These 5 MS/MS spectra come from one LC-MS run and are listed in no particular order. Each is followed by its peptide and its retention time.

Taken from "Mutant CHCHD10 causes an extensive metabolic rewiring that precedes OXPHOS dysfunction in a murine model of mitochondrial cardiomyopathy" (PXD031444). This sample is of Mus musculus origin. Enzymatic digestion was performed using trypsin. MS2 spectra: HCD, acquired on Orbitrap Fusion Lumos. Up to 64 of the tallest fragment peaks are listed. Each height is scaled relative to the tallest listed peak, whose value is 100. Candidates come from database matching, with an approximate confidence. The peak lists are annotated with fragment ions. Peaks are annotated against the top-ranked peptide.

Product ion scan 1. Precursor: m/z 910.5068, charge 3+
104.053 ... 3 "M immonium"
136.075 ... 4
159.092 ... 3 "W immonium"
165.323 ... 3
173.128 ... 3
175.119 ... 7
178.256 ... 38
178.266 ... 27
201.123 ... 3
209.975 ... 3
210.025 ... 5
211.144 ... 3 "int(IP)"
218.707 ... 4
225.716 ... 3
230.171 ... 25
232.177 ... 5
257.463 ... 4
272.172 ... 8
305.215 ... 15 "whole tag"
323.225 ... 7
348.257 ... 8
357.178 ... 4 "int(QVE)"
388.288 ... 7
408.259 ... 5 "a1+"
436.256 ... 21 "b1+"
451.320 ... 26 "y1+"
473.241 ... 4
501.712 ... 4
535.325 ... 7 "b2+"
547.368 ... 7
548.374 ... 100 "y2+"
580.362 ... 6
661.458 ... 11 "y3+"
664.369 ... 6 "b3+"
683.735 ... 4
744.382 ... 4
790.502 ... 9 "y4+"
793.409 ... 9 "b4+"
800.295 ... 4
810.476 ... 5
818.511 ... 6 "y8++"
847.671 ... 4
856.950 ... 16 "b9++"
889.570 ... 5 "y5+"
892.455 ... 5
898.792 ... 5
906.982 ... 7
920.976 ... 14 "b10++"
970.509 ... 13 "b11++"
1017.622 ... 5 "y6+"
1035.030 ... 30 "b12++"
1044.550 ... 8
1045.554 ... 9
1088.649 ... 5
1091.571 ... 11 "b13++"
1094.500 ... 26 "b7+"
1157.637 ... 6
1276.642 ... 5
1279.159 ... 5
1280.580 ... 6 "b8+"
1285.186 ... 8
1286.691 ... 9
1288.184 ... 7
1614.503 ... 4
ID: (tmtpro)-MVEEGEDWK(tmtpro)QVEIPK(tmtpro) (prob. 99%)
Recorded at 70.5 min

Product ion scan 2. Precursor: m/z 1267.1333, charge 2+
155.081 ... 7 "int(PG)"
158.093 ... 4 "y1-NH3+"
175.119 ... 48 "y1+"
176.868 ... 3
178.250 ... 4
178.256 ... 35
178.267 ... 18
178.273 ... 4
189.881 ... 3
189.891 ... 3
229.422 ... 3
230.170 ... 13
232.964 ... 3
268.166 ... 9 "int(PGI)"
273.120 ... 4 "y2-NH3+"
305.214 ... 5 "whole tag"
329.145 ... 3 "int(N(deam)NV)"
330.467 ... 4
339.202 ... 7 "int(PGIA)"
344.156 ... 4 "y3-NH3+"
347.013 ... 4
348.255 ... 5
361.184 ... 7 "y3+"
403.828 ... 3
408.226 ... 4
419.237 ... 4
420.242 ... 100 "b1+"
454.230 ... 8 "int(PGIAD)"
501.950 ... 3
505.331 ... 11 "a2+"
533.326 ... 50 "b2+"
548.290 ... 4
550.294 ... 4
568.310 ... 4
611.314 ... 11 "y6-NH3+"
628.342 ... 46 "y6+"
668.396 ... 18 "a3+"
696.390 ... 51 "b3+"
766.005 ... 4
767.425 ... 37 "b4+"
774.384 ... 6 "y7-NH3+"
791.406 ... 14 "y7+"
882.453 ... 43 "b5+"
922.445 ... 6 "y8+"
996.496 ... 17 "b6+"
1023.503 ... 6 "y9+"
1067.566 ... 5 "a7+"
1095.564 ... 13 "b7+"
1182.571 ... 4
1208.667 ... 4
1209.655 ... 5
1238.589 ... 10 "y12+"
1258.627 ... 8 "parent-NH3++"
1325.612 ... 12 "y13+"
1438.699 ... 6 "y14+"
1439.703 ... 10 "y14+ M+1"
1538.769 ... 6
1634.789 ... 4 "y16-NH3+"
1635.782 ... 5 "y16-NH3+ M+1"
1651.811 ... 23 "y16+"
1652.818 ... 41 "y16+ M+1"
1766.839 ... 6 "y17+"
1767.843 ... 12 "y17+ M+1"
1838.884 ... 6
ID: (tmtpro)-DLYAN(deam)NVLSGGTTMYPGIADR (prob. 99%)
Recorded at 76.6 min

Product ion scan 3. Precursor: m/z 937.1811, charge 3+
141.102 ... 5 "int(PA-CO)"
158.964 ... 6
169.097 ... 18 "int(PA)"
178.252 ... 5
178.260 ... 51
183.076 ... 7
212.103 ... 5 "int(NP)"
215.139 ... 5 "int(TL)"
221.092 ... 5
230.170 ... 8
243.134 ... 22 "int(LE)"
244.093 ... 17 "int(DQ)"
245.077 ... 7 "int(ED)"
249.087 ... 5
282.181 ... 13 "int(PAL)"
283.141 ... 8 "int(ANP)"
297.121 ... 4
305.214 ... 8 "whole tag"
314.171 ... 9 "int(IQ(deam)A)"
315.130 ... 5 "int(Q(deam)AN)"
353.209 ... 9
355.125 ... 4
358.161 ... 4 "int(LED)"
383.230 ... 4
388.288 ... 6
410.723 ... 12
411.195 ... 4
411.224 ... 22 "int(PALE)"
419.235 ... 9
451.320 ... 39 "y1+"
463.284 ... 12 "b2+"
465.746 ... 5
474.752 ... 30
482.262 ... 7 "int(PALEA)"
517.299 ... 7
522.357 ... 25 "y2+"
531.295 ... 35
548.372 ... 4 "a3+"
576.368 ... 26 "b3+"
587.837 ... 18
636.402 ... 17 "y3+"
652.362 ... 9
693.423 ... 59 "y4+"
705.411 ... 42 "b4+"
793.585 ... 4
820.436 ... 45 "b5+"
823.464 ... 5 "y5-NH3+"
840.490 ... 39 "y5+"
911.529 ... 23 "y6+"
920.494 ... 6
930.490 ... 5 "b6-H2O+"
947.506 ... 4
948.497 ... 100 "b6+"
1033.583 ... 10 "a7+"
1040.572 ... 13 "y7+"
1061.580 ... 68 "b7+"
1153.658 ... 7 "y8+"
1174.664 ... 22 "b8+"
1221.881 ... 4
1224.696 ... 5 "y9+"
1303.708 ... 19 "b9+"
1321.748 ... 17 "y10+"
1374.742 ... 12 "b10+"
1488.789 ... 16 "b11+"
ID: (tmtpro)-GTLEDQIIQ(deam)ANPALEAFGNAK(tmtpro) (prob. 99%)
Recorded at 99.2 min

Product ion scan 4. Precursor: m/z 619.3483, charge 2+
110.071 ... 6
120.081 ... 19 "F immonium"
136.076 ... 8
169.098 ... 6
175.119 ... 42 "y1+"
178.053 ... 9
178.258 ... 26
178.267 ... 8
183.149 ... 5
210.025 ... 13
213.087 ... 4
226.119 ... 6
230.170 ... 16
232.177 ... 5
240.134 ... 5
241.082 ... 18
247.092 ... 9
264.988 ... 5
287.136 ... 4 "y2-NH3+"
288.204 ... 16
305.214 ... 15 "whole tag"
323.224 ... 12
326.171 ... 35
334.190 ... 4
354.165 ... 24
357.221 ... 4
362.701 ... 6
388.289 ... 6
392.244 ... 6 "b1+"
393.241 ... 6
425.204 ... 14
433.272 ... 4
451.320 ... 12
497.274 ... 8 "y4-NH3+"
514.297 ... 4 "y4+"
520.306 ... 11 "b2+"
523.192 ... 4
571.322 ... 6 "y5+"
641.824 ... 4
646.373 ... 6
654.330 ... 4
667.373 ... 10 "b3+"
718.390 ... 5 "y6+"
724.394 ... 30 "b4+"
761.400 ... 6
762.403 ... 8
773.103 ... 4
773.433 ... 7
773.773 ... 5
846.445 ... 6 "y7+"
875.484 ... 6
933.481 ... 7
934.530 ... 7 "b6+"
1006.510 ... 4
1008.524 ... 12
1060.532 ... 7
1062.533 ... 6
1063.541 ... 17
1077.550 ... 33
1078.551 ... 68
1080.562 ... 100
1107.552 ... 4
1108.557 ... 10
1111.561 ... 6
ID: (tmtpro)-SQFGPIER (prob. 99%)
Recorded at 35.0 min

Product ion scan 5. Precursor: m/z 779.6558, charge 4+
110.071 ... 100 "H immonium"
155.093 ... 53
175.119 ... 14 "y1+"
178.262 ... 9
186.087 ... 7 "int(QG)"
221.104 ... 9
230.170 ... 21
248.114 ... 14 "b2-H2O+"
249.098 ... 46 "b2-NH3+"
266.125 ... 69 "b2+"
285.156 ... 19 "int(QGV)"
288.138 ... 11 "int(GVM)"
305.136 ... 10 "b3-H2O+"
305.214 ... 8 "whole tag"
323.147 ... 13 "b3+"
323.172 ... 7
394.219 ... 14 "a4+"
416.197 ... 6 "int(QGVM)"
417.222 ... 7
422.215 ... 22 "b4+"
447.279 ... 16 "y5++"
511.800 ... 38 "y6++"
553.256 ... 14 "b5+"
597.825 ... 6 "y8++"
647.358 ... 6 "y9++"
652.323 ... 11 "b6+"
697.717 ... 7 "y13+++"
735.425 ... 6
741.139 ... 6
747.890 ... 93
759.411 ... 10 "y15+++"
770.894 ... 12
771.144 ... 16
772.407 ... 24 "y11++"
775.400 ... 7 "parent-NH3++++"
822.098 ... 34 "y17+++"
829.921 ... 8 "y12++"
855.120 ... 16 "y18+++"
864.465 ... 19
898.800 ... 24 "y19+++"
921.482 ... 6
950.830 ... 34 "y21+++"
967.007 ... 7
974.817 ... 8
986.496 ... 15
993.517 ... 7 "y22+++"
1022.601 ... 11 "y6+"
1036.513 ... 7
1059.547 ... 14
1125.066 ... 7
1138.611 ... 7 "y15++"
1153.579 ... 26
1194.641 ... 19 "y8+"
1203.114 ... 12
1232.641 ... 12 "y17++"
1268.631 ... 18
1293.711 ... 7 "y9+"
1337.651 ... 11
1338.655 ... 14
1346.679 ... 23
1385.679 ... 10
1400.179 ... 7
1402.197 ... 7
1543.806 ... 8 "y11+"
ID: HQGVMVGMGQK(tmtpro)DSYVGDEAQSK(tmtpro)R (prob. 99%)
Recorded at 34.5 min